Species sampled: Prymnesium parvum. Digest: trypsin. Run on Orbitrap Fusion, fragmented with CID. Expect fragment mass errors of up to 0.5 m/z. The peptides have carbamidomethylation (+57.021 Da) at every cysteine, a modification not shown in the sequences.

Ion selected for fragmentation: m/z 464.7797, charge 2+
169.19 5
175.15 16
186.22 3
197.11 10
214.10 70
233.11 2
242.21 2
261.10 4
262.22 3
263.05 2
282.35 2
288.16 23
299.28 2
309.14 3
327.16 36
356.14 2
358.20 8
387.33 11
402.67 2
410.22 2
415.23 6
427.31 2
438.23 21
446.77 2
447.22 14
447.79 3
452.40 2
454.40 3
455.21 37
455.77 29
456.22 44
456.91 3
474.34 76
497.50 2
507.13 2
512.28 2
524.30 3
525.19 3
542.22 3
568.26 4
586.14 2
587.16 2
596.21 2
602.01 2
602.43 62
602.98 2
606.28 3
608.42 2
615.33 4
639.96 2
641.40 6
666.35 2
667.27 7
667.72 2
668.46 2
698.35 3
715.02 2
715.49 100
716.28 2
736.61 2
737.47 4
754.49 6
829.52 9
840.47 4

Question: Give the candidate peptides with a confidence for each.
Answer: VNLQSVLR (confident)

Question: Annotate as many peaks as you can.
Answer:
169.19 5 ?
175.15 16 y1
186.22 3 a2
197.11 10 b2-NH3
214.10 70 b2
233.11 2 ?
242.21 2 ?
261.10 4 ?
262.22 3 ?
263.05 2 ?
282.35 2 ?
288.16 23 y2
299.28 2 a3
309.14 3 b3-H2O
327.16 36 b3
356.14 2 ?
358.20 8 y6++
387.33 11 y3
402.67 2 ?
410.22 2 ?
415.23 6 ?
427.31 2 a4
438.23 21 b4-NH3
446.77 2 ?
447.22 14 ?
447.79 3 ?
452.40 2 ?
454.40 3 ?
455.21 37 b4
455.77 29 ?
456.22 44 parent-H2O++
456.91 3 ?
474.34 76 y4
497.50 2 ?
507.13 2 ?
512.28 2 ?
524.30 3 b5-H2O
525.19 3 ?
542.22 3 ?
568.26 4 ?
586.14 2 ?
587.16 2 ?
596.21 2 ?
602.01 2 ?
602.43 62 y5
602.98 2 ?
606.28 3 ?
608.42 2 ?
615.33 4 ?
639.96 2 ?
641.40 6 b6
666.35 2 ?
667.27 7 ?
667.72 2 ?
668.46 2 ?
698.35 3 ?
715.02 2 ?
715.49 100 y6
716.28 2 ?
736.61 2 ?
737.47 4 b7-NH3
754.49 6 b7
829.52 9 y7
840.47 4 ?

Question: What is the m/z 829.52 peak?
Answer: At m/z 829.52: y7, corresponding to the last 7 residues (NLQSVLR), charge 1+.

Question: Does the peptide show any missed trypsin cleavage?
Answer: No site was missed.

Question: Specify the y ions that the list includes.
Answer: y1, y2, y3, y4, y5, y6 and y7.

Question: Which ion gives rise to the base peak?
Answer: The peak at m/z 715.49 is y6: the last 6 residues (LQSVLR), charge 1+.